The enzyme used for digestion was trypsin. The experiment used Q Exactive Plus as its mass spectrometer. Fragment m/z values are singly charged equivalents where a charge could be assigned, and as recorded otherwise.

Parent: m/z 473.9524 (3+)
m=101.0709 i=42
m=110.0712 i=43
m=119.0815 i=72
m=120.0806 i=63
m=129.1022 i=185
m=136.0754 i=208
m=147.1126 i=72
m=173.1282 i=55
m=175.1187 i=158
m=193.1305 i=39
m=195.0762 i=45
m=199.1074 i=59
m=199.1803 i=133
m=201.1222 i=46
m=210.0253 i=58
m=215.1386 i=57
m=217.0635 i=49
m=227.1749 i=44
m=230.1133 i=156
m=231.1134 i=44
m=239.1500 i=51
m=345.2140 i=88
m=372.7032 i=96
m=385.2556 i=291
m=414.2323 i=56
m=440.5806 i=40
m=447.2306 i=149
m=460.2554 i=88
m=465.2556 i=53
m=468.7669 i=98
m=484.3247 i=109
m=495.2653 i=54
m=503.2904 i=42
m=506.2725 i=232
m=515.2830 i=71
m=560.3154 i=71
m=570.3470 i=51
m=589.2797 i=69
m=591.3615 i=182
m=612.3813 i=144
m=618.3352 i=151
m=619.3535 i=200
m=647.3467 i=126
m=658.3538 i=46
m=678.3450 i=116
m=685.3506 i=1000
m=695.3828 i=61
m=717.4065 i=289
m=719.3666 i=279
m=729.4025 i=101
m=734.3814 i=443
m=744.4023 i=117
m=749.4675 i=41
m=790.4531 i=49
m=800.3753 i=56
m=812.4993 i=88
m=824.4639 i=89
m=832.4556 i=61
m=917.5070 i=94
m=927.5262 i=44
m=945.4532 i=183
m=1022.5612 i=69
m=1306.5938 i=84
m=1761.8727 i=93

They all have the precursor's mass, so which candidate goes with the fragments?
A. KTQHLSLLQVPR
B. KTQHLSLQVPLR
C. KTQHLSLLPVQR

Best fit: B

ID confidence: 99%
Fragment matches: 101.0709 (imm Q); 110.0712 (imm H); 175.1187 (y1); 193.1305 (y3++); 385.2556 (y3); 460.2554 (b8-NH3++); 468.7669 (b8++); 484.3247 (y4); 495.2653 (b4); 612.3813 (y5); 695.3828 (b6); 790.4531 (b7-H2O); 812.4993 (y7)